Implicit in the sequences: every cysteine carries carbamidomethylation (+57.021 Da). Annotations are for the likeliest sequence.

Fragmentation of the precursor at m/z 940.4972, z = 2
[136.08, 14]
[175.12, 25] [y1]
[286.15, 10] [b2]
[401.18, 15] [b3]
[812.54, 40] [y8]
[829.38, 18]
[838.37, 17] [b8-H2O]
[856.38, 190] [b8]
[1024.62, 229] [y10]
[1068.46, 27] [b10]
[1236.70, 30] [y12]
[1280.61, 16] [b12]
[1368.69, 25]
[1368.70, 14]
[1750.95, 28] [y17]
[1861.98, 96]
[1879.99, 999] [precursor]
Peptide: ERDTAAPDPDVLVVVGAR
Est. probability: 90%
Calculated mass: 1878.9799 Da | Mass error: -0.0 ppm | Share of listed intensity explained: 91% | Backbone bonds with an ion: 8 of 17 | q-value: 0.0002 | Source protein: 3-oxoacyl-[acyl-carrier-protein] synthase 3 (fabH1, A0ABY3YY91) | Precursor neutral mass: 1878.980 Da | Stretches of unproven order: T4-A6, P7-D8, P9-D10, V11-L12, V13-A17

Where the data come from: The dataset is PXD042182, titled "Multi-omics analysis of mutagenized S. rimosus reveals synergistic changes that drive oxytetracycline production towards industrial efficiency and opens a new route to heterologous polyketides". Sampled organism(s): Streptomyces rimosus subsp. rimosus. Sample conditions: material: cells. Proteolytic enzyme: trypsin. Measurements were performed with Q Exactive HF as the instrument. Processing: isotope clusters collapsed and converted to charge 1; other peaks left as measured.